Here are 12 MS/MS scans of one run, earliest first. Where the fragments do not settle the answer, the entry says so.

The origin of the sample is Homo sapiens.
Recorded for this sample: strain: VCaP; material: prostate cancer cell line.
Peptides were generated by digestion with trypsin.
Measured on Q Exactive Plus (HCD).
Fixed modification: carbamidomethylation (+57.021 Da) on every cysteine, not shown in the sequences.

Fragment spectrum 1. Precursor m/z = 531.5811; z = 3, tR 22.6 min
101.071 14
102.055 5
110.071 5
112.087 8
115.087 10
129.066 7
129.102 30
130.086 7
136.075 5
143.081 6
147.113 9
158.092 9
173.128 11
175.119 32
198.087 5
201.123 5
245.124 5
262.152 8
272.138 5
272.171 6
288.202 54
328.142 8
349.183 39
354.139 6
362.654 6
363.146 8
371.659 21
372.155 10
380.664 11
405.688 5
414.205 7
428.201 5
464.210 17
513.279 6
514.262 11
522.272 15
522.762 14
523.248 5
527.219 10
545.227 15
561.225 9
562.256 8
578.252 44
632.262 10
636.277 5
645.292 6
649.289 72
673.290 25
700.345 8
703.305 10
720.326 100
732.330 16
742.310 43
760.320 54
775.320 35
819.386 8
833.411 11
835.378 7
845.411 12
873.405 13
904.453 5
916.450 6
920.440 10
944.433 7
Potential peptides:
- DRDGTQSLAANDSSR | 99%
Marked peaks: 175.119 = y1 +R | 262.152 = y2 +S | 349.183 = y3 +S | 464.210 = y4 +D | 578.252 = y5 +N | 649.289 = y6 +A | 720.326 = y7 +A | 833.411 = y8 +L | 920.440 = y9 +S | 272.138 = b2 +DR | 545.227 = b5 +DGT | 673.290 = b6 +Q | 760.320 = b7 +S | 380.664 = b7^2+ | 873.405 = b8 +L | 944.433 = b9 +A | 158.092 = y1-NH3 | 245.124 = y2-NH3 | 561.225 = y5-NH3 | 632.262 = y6-NH3 | 703.305 = y7-NH3 | 527.219 = b5-H2O | 328.142 = b6-H2O^2+ | 742.310 = b7-H2O | 371.659 = b7-H2O^2+ | 428.201 = b8-H2O^2+ | 645.292 = a6 | 732.330 = a7 | 845.411 = a8 | 916.450 = a9 | 115.087 = int. AA-CO | 143.081 = int. AA | 173.128 = int. SL-CO | 201.123 = int. SL | 101.071 = immonium Q | 112.087 = immonium R-NH3

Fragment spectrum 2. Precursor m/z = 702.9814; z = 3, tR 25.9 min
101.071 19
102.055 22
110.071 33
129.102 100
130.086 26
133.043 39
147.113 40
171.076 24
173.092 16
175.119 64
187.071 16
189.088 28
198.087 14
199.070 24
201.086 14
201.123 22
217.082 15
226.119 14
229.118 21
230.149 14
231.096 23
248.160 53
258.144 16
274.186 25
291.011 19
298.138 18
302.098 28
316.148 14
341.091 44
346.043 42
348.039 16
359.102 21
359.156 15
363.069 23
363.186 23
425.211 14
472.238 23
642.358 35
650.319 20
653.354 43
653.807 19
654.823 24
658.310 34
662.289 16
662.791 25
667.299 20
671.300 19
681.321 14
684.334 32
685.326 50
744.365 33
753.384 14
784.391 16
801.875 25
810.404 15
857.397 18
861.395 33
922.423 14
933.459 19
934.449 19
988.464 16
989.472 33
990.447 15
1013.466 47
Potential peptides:
- ESCQSTVHQQDETTIDTK | 90%
Marked peaks: 147.113 = y1 +K | 248.160 = y2 +T | 363.186 = y3 +D | 922.423 = y8 | 658.310 = y11^2+ +HQQ | 801.875 = y14^2+ +STV | 217.082 = b2 +ES | 129.102 = y1-H2O | 130.086 = y1-NH3 | 230.149 = y2-H2O | 173.092 = y3-H2O^2+ | 857.397 = y15-NH3^2+ | 199.070 = b2-H2O | 359.102 = b3-H2O | 102.055 = a1 | 189.088 = a2 | 425.211 = int. STVH | 101.071 = immonium Q | 110.071 = immonium H | 133.043 = immonium C(cam)

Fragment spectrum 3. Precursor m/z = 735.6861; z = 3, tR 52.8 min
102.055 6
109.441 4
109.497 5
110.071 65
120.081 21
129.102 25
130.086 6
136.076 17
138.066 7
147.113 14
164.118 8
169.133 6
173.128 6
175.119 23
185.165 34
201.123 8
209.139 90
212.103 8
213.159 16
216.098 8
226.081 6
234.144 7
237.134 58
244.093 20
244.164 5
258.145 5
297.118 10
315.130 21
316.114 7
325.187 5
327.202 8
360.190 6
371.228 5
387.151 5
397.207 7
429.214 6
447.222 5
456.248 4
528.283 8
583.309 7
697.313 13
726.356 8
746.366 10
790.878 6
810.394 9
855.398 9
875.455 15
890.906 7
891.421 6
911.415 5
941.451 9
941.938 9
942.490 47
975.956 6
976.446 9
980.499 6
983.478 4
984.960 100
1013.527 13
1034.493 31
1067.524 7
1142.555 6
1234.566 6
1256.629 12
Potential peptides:
- HVSTAEETVQEEEREIYR | 90%
Marked peaks: 175.119 = y1 +R | 726.356 = y11^2+ | 790.878 = y12^2+ +E | 890.906 = y14^2+ +AE | 941.451 = y15^2+ +T | 984.960 = y16^2+ +S | 1034.493 = y17^2+ +V | 237.134 = b2 +HV | 855.398 = b8 | 360.190 = y5-NH3^2+ | 1234.566 = y9-NH3 | 975.956 = y16-H2O^2+ | 976.446 = y16-NH3^2+ | 209.139 = a2 | 173.128 = int. TV-CO | 201.123 = int. TV | 387.151 = int. QEE | 102.055 = immonium E | 110.071 = immonium H | 136.076 = immonium Y

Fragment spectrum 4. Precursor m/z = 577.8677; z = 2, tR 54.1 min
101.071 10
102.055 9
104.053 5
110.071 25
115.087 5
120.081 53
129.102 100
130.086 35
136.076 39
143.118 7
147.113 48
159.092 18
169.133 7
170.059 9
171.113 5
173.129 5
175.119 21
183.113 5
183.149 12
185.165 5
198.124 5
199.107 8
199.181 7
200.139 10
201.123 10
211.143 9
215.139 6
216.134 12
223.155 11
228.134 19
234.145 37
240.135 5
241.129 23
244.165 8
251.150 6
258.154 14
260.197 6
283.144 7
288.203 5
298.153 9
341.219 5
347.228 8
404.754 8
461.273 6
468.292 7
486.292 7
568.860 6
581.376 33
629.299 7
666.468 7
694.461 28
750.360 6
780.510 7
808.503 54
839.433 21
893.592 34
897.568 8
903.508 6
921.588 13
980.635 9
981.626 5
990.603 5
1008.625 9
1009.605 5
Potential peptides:
- TRPLLINLSK | 99%
Marked peaks: 147.113 = y1 +K | 234.145 = y2 +S | 347.228 = y3 +L | 461.273 = y4 +N | 897.568 = y8 | 258.154 = b2 +TR | 468.292 = b4 +PL | 581.376 = b5 +L | 694.461 = b6 +I | 808.503 = b7 +N | 404.754 = b7^2+ | 921.588 = b8 +L | 1008.625 = b9 +S | 129.102 = y1-H2O | 130.086 = y1-NH3 | 216.134 = y2-H2O | 241.129 = b2-NH3 | 990.603 = b9-H2O | 666.468 = a6 | 780.510 = a7 | 893.592 = a8 | 568.860 = prec-H2O^2+ | 341.219 = int. LIN

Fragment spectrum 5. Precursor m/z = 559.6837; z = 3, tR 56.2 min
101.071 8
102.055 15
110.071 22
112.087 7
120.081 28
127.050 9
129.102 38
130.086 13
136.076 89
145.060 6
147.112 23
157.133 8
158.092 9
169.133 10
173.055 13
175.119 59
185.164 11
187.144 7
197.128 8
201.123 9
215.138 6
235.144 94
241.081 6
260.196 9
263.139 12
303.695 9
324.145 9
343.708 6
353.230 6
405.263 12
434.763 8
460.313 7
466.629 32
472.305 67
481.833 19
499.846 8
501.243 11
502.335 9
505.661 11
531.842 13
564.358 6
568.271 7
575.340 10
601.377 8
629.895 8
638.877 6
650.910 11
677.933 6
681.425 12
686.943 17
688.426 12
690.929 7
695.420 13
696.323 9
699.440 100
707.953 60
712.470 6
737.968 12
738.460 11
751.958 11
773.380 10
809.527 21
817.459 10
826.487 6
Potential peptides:
- YVPVRPRPPITLLR | 99%
Marked peaks: 175.119 = y1 +R | 502.335 = y4 +TLL | 712.470 = y6 +PI | 809.527 = y7 +P | 405.263 = y7^2+ | 531.842 = y9^2+ +PR | 707.953 = y12^2+ +PVR | 472.305 = y12^3+ | 263.139 = b2 +YV | 434.763 = b7^2+ | 638.877 = b11^2+ | 695.420 = b12^2+ +L | 751.958 = b13^2+ +L | 158.092 = y1-NH3 | 601.377 = y10-NH3^2+ | 650.910 = y11-NH3^2+ | 699.440 = y12-NH3^2+ | 235.144 = a2 | 169.133 = int. VP-CO | 187.144 = int. IT-CO | 197.128 = int. VP | 215.138 = int. IT | 353.230 = int. PVR | 112.087 = immonium R-NH3 | 136.076 = immonium Y

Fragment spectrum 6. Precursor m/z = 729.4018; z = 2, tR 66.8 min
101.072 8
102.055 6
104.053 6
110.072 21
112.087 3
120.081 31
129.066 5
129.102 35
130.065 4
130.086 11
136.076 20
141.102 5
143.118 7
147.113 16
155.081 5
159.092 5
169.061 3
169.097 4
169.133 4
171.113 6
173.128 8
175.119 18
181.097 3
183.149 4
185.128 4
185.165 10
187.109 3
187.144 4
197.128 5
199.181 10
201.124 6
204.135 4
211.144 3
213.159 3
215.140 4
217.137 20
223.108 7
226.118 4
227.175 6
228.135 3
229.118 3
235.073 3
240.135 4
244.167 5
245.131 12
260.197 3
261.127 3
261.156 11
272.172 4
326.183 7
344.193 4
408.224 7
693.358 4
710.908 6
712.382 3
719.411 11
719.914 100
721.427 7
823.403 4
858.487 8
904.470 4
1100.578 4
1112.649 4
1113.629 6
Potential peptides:
- MLLNQHSLLFGGK | 99%
Marked peaks: 147.113 = y1 +K | 204.135 = y2 +G | 261.156 = y3 +G | 408.224 = y4 +F | 721.427 = y7 +SLL | 858.487 = y8 +H | 1100.578 = y10 +NQ | 245.131 = b2 +ML | 129.102 = y1-H2O | 130.086 = y1-NH3 | 187.109 = y2-NH3 | 217.137 = a2 | 101.072 = immonium Q | 104.053 = immonium M | 110.072 = immonium H | 120.081 = immonium F

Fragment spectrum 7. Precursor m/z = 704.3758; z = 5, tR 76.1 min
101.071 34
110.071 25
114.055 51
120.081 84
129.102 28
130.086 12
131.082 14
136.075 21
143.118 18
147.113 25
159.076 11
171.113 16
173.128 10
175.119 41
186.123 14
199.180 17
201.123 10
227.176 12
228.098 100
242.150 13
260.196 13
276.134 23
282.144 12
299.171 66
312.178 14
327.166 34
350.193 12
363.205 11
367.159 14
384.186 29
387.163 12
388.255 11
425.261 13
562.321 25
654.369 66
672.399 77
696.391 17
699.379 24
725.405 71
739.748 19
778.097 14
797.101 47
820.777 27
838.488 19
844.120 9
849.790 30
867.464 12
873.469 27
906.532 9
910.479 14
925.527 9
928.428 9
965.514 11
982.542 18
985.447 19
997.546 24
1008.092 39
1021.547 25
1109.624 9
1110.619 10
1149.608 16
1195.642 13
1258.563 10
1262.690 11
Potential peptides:
- (ac)-ANVGLQFQASAGDSDPQSRPLLLLGQLHHLHR | 99%
Marked peaks: 175.119 = y1 +R | 312.178 = y2 +H | 425.261 = y3 +L | 562.321 = y4 +H | 699.379 = y5 +H | 350.193 = y5^2+ | 997.546 = y8 +GQL | 1110.619 = y9 +L | 1008.092 = y17^2+ | 672.399 = y17^3+ | 739.748 = y19^3+ +SD | 778.097 = y20^3+ +D | 797.101 = y21^3+ +G | 820.777 = y22^3+ +A | 849.790 = y23^3+ +S | 873.469 = y24^3+ +A | 114.055 = b1 +(ac)-A | 228.098 = b2 +N | 327.166 = b3 +V | 384.186 = b4 +G | 367.159 = b4-NH3 | 299.171 = a3 | 131.082 = int. AS-CO | 143.118 = int. GL-CO | 159.076 = int. AS | 171.113 = int. GL | 199.180 = int. LL-CO | 227.176 = int. LL | 242.150 = int. LQ | 276.134 = int. QF | 101.071 = immonium Q | 110.071 = immonium H | 120.081 = immonium F
Probably mixed in: RFALTFGLDQIK/2 at m/z 704.90, with 147.113 = y1 | 260.196 = y2 | 388.255 = y3 | 1021.547 = b9 | 1149.608 = b10 | 1262.690 = b11

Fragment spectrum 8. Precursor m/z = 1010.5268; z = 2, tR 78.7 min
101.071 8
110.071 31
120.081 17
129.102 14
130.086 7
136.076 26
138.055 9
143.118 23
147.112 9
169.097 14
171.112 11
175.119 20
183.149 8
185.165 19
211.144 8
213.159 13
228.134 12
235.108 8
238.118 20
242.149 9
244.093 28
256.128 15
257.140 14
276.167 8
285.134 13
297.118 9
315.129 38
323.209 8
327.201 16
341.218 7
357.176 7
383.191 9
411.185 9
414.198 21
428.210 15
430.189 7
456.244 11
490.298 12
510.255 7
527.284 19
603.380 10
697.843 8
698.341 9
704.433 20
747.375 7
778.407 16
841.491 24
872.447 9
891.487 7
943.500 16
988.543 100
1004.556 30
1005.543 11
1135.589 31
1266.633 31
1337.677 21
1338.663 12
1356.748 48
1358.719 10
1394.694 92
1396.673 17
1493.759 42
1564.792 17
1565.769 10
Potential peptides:
- VLNEAVGAMMYHTITLTR | 99%
Marked peaks: 175.119 = y1 +R | 276.167 = y2 +T | 490.298 = y4 +TL | 603.380 = y5 +I | 704.433 = y6 +T | 841.491 = y7 +H | 1004.556 = y8 +Y | 1135.589 = y9 +M | 1266.633 = y10 +M | 1337.677 = y11 +A | 1394.694 = y12 +G | 697.843 = y12^2+ | 1493.759 = y13 +V | 747.375 = y13^2+ | 1564.792 = y14 +A | 213.159 = b2 +VL | 327.201 = b3 +N | 456.244 = b4 +E | 527.284 = b5 +A | 510.255 = b5-NH3 | 185.165 = a2 | 143.118 = int. AV-CO | 171.112 = int. AV | 228.134 = int. LN | 244.093 = int. NE | 297.118 = int. NEA-H2O | 315.129 = int. NEA | 357.176 = int. LNE | 414.198 = int. NEAV | 428.210 = int. LNEA | 110.071 = immonium H | 136.076 = immonium Y | 698.341 = y12^2+ M+1

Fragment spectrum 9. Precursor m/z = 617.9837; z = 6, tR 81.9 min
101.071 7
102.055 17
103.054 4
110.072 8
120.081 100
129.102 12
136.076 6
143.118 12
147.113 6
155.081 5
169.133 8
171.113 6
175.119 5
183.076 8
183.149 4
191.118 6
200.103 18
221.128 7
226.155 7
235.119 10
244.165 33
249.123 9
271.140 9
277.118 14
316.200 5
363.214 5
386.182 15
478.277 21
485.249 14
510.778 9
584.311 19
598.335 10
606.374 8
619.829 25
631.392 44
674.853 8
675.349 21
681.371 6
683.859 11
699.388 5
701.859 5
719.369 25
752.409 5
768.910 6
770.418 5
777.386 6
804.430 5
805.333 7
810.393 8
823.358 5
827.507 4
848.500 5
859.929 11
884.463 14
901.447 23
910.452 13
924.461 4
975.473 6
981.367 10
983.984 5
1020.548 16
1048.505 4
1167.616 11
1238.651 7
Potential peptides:
- FTHVLTAGGIGPTHDDVTFEAVAQAFGDELKPHPK | 99%
Marked peaks: 147.113 = y1 +K | 244.165 = y2 +P | 191.118 = y3^2+ +H | 478.277 = y4 +P | 606.374 = y5 +K | 848.500 = y7 +EL | 1020.548 = y9 +GD | 510.778 = y9^2+ | 1167.616 = y10 +F | 584.311 = y10^2+ | 1238.651 = y11 +A | 619.829 = y11^2+ | 683.859 = y12^2+ +Q | 768.910 = y14^2+ +VA | 804.430 = y15^2+ +A | 249.123 = b2 +FT | 386.182 = b3 +H | 485.249 = b4 +V | 598.335 = b5 +L | 699.388 = b6 +T | 770.418 = b7 +A | 884.463 = b9 +GG | 810.393 = b16^2+ | 859.929 = b17^2+ +V | 910.452 = b18^2+ +T | 983.984 = b19^2+ +F | 1048.505 = b20^2+ +E | 129.102 = y1-H2O | 226.155 = y2-H2O | 363.214 = y3-H2O | 674.853 = y12-H2O^2+ | 675.349 = y12-NH3^2+ | 681.371 = b6-H2O | 752.409 = b7-H2O | 901.447 = b18-H2O^2+ | 221.128 = a2 | 143.118 = int. GI-CO | 155.081 = int. GP | 171.113 = int. GI | 200.103 = int. AQ | 235.119 = int. PH | 271.140 = int. AQA | 277.118 = int. FE | 101.071 = immonium Q | 102.055 = immonium E | 110.072 = immonium H | 120.081 = immonium F

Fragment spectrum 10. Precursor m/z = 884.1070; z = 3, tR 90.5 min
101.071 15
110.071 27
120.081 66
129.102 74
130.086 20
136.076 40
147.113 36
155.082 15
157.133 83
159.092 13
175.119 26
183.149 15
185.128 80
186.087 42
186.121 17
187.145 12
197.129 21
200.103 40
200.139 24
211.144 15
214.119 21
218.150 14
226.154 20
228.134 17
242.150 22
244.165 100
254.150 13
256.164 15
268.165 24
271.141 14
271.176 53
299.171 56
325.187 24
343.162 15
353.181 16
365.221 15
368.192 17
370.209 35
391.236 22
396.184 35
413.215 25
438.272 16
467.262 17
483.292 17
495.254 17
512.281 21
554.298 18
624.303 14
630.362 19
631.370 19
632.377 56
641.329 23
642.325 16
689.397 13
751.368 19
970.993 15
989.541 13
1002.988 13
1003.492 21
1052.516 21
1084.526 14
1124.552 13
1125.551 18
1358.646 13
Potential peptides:
- AIANLYGPLMALNHM(ox)VQQDYFPK | 70%
- AIANLYGPLM(ox)ALNHMVQQDYFPK | 15%
Same sequence; the site is what is uncertain.
Marked peaks, assuming the first: 147.113 = y1 +K | 244.165 = y2 +P | 391.236 = y3 +F | 554.298 = y4 +Y | 1002.988 = y17^2+ | 1084.526 = y18^2+ +Y | 185.128 = b2 +AI | 256.164 = b3 +A | 370.209 = b4 +N | 483.292 = b5 +L | 129.102 = y1-H2O | 130.086 = y1-NH3 | 226.154 = y2-H2O | 1358.646 = y11-CH4SO | 970.993 = y17-CH4SO^2+ | 1052.516 = y18-CH4SO^2+ | 353.181 = b4-NH3 | 157.133 = a2 | 268.165 = int. GPL | 299.171 = int. IAN | 101.071 = immonium Q | 110.071 = immonium H | 120.081 = immonium F | 136.076 = immonium Y | 1003.492 = y17^2+ M+1

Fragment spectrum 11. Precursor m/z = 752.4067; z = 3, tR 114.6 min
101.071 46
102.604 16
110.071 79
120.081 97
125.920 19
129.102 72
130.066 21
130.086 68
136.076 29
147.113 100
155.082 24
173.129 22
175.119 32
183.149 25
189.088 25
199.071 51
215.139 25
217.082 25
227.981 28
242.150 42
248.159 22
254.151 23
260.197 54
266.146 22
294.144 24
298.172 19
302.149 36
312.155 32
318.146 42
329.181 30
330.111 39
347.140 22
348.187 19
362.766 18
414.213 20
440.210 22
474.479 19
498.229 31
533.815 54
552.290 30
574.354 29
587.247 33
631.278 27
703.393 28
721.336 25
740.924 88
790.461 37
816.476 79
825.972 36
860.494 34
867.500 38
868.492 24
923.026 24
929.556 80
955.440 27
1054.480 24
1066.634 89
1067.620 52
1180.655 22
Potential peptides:
- ESLQM(ox)AVGPFLHILESNLLK | 99%
Marked peaks: 147.113 = y1 +K | 260.197 = y2 +L | 574.354 = y5 +SNL | 703.393 = y6 +E | 816.476 = y7 +L | 929.556 = y8 +I | 1066.634 = y9 +H | 533.815 = y9^2+ | 740.924 = y13^2+ | 790.461 = y14^2+ +V | 825.972 = y15^2+ +A | 217.082 = b2 +ES | 129.102 = y1-H2O | 130.086 = y1-NH3 | 199.071 = b2-H2O | 312.155 = b3-H2O | 440.210 = b4-H2O | 587.247 = b5-H2O | 189.088 = a2 | 155.082 = int. GP | 242.150 = int. LQ | 254.151 = int. VGP | 302.149 = int. GPF | 318.146 = int. M(ox)AV | 329.181 = int. SLQ | 347.140 = int. QM(ox)A | 101.071 = immonium Q | 110.071 = immonium H | 120.081 = immonium F

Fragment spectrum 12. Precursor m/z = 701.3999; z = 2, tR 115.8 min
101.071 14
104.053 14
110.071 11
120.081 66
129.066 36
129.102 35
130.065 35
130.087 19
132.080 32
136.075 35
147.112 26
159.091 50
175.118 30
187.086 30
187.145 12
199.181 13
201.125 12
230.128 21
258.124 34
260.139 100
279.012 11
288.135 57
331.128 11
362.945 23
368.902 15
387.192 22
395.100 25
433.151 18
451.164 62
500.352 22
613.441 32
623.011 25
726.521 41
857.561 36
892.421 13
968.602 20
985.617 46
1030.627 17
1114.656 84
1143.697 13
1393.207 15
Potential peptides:
- TWEQMLLVLLR | 99%
Marked peaks: 175.118 = y1 +R | 500.352 = y4 +VLL | 613.441 = y5 +L | 726.521 = y6 +L | 857.561 = y7 +M | 985.617 = y8 +Q | 1114.656 = y9 +E | 288.135 = b2 +TW | 968.602 = y8-NH3 | 260.139 = a2 | 101.071 = immonium Q | 104.053 = immonium M | 159.091 = immonium W